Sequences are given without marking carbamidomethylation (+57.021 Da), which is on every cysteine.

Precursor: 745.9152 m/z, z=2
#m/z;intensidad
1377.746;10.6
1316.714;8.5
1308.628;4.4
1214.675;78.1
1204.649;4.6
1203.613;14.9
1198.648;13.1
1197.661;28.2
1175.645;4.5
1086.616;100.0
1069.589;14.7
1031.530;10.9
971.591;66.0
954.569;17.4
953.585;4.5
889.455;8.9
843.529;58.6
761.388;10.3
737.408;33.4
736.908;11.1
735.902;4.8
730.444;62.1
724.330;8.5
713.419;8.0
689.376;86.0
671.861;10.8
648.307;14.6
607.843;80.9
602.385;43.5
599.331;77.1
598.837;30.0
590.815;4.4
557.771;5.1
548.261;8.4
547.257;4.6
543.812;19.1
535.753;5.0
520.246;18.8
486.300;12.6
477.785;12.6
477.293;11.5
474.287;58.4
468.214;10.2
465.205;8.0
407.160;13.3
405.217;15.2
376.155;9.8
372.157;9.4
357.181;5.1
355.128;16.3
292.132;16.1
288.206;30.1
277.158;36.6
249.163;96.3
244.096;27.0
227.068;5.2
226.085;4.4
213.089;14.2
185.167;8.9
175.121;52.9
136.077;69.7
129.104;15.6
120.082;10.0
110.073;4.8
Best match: LYQDQLQKWIR
Match probability: 99%
PTMs: none
Elemental formula: C69H107N19O18
Monoisotopic mass: 1489.8041 Da
Precursor mass error: +7.8 ppm
Share of listed intensity explained: 85%
Backbone bonds with an ion: 10 of 10
Source protein: Torsin-1B (TOR1B, O14657)
Location: 153-163
Protein's organism: Homo sapiens
Measured neutral mass: 1489.816 Da
Explained peaks:
136.08  immonium Y
175.12  y1
244.10  QD internal
249.16  a2
277.16  b2
288.21  y2
292.13  YQ internal
357.18  DQL internal
372.16  QDQ internal
405.22  b3
407.16  YQD internal
474.29  y3
477.79  y7-NH3^2
486.30  y7^2
520.25  b4
543.81  y8^2
598.84  y9-H2O^2
599.33  y9-NH3^2
602.39  y4
607.84  y9^2
648.31  b5
689.38  y10^2
713.42  y5-NH3
730.44  y5
736.91  parent-H2O^2
737.41  parent-NH3^2
761.39  b6
843.53  y6
889.46  b7
954.57  y7-NH3
971.59  y7
1069.59  y8-NH3
1086.62  y8
1197.66  y9-NH3
1214.68  y9
1316.71  b10
1377.75  y10

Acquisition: Organism of origin: Homo sapiens. Digestion: trypsin. MS2 fragmentation method: HCD.